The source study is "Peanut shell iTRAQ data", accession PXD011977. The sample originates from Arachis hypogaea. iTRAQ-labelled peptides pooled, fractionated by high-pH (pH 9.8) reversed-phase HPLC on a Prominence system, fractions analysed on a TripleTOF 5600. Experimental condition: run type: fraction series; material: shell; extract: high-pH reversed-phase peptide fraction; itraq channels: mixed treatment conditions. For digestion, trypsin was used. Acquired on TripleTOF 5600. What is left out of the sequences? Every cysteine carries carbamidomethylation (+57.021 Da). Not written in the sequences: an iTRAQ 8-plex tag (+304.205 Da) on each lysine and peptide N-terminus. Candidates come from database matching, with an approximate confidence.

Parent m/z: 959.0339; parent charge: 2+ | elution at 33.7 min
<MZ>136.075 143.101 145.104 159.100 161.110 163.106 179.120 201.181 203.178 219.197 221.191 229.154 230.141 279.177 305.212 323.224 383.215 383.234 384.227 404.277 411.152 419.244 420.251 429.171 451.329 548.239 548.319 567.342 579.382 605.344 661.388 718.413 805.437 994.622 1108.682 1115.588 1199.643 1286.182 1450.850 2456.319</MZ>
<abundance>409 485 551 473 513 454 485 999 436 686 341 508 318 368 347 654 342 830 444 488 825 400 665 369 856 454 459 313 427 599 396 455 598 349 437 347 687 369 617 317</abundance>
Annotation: {"305.212": "tag ion", "419.244": "b1", "579.382": "y3", "605.344": "b2", "718.413": "b3", "805.437": "b4", "1199.643": "y9"}
Top hit: NWISLMTTSGAK
ID confidence: high
Precursor mass error: -6.2 ppm
Intensity explained: 18%
Backbone bonds with an ion: 5 of 11
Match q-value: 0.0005
Neutral mass: 1916.053 Da
Order not shown by the fragments: L5-S9, G10-K12